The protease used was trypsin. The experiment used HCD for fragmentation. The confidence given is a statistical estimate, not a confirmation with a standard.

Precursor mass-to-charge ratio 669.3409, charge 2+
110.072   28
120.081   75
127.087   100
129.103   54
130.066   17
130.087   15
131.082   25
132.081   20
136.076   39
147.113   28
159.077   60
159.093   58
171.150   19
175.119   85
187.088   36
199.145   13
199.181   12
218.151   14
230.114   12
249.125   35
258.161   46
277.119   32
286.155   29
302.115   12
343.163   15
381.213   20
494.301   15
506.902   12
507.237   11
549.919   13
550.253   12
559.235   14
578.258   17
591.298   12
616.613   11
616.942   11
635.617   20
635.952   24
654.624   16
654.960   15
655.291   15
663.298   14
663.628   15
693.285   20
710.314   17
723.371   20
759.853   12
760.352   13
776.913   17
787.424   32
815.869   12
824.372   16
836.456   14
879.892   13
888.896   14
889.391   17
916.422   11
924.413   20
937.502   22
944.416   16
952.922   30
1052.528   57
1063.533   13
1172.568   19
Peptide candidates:
  VWDTLNDLYAK | almost certain, 99%
Modifications: none
Chemical formula: C62H92N14O19
Precursor mass error: +0.7 ppm
Intensity explained: 29%
Cleavages seen: 8 of 10
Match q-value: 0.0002
Observed mass: 1336.667 Da
Marked peaks:
110.072   28 unassigned
120.081   75 unassigned
127.087   100 unassigned
129.103   54 y1-H2O
130.066   17 unassigned
130.087   15 y1-NH3
131.082   25 unassigned
132.081   20 unassigned
136.076   39 imm(Y)
147.113   28 y1
159.077   60 unassigned
159.093   58 imm(W)
171.150   19 unassigned
175.119   85 unassigned
187.088   36 unassigned
199.145   13 unassigned
199.181   12 unassigned
218.151   14 y2
230.114   12 unassigned
249.125   35 unassigned
258.161   46 a2
277.119   32 unassigned
286.155   29 b2
302.115   12 unassigned
343.163   15 internal-LND
381.213   20 y3
494.301   15 y4
506.902   12 unassigned
507.237   11 unassigned
549.919   13 unassigned
550.253   12 unassigned
559.235   14 unassigned
578.258   17 unassigned
591.298   12 unassigned
616.613   11 unassigned
616.942   11 unassigned
635.617   20 unassigned
635.952   24 unassigned
654.624   16 unassigned
654.960   15 unassigned
655.291   15 unassigned
663.298   14 unassigned
663.628   15 unassigned
693.285   20 unassigned
710.314   17 unassigned
723.371   20 y6
759.853   12 unassigned
760.352   13 unassigned
776.913   17 unassigned
787.424   32 unassigned
815.869   12 unassigned
824.372   16 unassigned
836.456   14 y7
879.892   13 unassigned
888.896   14 unassigned
889.391   17 unassigned
916.422   11 unassigned
924.413   20 unassigned
937.502   22 y8
944.416   16 unassigned
952.922   30 unassigned
1052.528   57 y9
1063.533   13 unassigned
1172.568   19 unassigned